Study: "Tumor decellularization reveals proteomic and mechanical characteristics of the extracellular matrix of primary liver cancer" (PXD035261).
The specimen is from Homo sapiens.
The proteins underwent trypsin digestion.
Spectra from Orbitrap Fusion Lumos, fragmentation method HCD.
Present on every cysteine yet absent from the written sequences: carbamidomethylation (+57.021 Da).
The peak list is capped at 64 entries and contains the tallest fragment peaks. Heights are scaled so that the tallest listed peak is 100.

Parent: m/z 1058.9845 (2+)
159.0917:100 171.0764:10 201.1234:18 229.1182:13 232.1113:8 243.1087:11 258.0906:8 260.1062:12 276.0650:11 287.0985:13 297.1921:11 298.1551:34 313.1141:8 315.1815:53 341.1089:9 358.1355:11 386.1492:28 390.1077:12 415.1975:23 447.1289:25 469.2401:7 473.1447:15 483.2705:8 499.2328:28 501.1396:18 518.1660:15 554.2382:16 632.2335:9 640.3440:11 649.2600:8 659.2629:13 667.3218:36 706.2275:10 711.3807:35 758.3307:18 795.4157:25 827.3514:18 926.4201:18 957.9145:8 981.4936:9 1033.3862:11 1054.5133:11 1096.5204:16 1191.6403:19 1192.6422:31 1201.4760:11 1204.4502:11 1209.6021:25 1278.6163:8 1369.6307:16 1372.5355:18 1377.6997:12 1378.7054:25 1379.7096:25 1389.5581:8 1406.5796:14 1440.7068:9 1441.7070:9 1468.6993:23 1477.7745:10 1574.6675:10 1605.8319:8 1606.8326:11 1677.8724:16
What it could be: {"DIWKPAPCQICVCDNGAI": "99%"}
Modifications: only the fixed ones | Calculated monoisotopic mass: 2115.9540 Da | Precursor mass error: +0.2 ppm | Share of listed intensity explained: 53% | Bonds covered: 10 of 17 | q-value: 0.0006 | Protein match: Collagen alpha-2(V) chain (COL5A2, P05997) | Termini: one end was not made by the enzyme | Stretches of unproven order: D1-I2, P7-Q9, C13-G16, A17-I18
Interpreted peaks:
649.2600: y6
1406.5796: y12
1574.6675: y14
229.1182: b2
415.1975: b3
640.3440: b5
711.3807: b6
1096.5204: b9
1209.6021: b10
1369.6307: b11
1468.6993: b12
957.9145: b16^2+
632.2335: y6-17
1389.5581: y12-17
201.1234: a2
1440.7068: a12
243.1087: internal NGA
287.0985: internal DNG
297.1921: internal KPA
358.1355: internal DNGA
386.1492: internal PCQ
390.1077: internal CDN
447.1289: internal CDNG
483.2705: internal WKPA
499.2328: internal PCQI
554.2382: internal PAPCQ
659.2629: internal PCQIC
667.3218: internal PAPCQI
758.3307: internal PCQICV
159.0917: Imm-W
1441.7070: a12 13C